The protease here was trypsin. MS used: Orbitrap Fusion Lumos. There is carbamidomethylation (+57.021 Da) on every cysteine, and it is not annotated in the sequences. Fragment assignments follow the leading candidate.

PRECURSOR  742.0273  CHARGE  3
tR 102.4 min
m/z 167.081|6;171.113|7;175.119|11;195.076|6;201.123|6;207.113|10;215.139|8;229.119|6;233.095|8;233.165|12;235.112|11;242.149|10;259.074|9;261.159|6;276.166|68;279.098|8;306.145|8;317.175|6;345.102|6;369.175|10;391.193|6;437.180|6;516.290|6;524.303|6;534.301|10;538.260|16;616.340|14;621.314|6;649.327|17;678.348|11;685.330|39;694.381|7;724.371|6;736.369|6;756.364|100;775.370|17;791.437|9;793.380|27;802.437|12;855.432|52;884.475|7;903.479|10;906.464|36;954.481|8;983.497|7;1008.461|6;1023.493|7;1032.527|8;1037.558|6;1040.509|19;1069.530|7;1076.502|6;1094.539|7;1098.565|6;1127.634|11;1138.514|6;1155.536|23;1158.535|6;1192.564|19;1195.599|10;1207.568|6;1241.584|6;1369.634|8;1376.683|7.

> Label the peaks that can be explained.
* 756.364 = y6
* 276.166 = y2
* 855.432 = y7
* 685.330 = y5
* 906.464 = b9
* 793.380 = b8
* 1155.536 = y10
* 1040.509 = y9
* 649.327 = b6
* 775.370 = b8-H2O
* 538.260 = y4
* 175.119 = y1
* 534.301 = internal PHSLV
* 279.098 = internal YN(deam)
* 1369.634 = b13
* 983.497 = y8
* 1069.530 = b10
* 171.113 = internal GL
* 1023.493 = y9-NH3
* 1138.514 = y10-NH3
* 437.180 = b4
* 1241.584 = b12
* 391.193 = y3
* 195.076 = b2-H2O
* 201.123 = internal SL
* 736.369 = b7

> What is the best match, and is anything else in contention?
- DPHSLVSGLYN(deam)GQVAFFDTR - 99%

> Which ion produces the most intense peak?
m/z: 756.364 | Ion: y6 | Description: the last 6 residues (AFFDTR), charge 1+

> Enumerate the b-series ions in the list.
b4, b6, b7, b8, b9, b10, b12 and b13.